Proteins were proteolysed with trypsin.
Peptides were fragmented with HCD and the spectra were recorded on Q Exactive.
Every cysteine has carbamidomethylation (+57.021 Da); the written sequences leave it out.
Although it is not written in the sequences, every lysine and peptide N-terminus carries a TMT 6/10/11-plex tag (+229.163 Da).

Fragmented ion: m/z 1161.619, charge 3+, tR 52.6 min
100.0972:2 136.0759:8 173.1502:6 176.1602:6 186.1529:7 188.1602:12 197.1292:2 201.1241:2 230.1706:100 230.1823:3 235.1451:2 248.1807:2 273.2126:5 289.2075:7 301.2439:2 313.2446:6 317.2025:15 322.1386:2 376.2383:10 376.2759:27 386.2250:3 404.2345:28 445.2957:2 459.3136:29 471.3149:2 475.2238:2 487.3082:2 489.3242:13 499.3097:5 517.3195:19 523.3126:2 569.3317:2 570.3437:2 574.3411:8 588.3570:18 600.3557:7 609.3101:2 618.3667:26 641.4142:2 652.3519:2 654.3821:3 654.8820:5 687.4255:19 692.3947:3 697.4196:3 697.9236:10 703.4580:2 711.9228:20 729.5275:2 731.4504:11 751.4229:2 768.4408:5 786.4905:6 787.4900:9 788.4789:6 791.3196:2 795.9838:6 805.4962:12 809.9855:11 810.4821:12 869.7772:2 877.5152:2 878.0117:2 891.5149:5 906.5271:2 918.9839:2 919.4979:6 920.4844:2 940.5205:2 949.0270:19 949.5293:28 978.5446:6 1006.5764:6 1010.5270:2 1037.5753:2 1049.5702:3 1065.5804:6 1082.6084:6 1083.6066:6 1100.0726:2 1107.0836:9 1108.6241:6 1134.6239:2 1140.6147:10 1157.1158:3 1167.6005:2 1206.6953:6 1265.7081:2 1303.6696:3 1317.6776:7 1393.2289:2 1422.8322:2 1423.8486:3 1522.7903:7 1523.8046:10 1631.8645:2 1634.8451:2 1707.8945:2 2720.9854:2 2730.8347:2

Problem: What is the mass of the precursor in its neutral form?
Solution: Result 3481.835 Da; calc: (m/z − 1.00728) × 3.

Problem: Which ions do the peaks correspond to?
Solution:
376.2759	y1 +K
523.3126	y2 +M[Oxidation]
652.3519	y3 +E
751.4229	y4 +V
317.2025	b1 +S
404.2345	b2 +S
517.3195	b3 +I
618.3667	b4 +T
731.4504	b5 +L
788.4789	b6 +G
978.5446	b7 +W[Trp->Kynurenin]
1065.5804	b8 +S
1422.8322	b9 +K
711.9228	b9^2
809.9855	b11^2 +PV
891.5149	b12^2 +Y
949.0270	b13^2 +D
1049.5702	b16^2 +GGS
1107.0836	b17^2 +D
459.3136	y2-CH4SO
588.3570	y3-CH4SO
687.4255	y4-CH4SO
786.4905	y5-CH4SO
1006.5764	y7-CH4SO
1206.6953	y9-CH4SO
1522.7903	y13-CH4SO
386.2250	b2-H2O
499.3097	b3-H2O
600.3557	b4-H2O
940.5205	b13-NH3^2
289.2075	a1
376.2383	a2
489.3242	a3
703.4580	a5
322.1386	TGY internal
475.2238	VVEM[Oxidation] internal
692.3947	GW[Trp->Kynurenin]SK internal
136.0759	immonium Y
230.1706	tag ion
810.4821	b11^2 M+1
949.5293	b13^2 M+1
1523.8046	y13-CH4SO M+1

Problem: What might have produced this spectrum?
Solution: SSITLGW[Trp->Kynurenin]SKPVYDGGSDVTGYVVEM[Oxidation]K [0.90]

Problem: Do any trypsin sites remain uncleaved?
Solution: There are none.

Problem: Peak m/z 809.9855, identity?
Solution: m/z 809.9855 is due to b11^2, that is, the first 11 residues (SSITLGWSKPV), charge 2+.

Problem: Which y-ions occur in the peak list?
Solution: y1, y2, y3 and y4.

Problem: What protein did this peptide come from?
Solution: Titin (Ttn, A2ASS6), residues 28970 to 28995.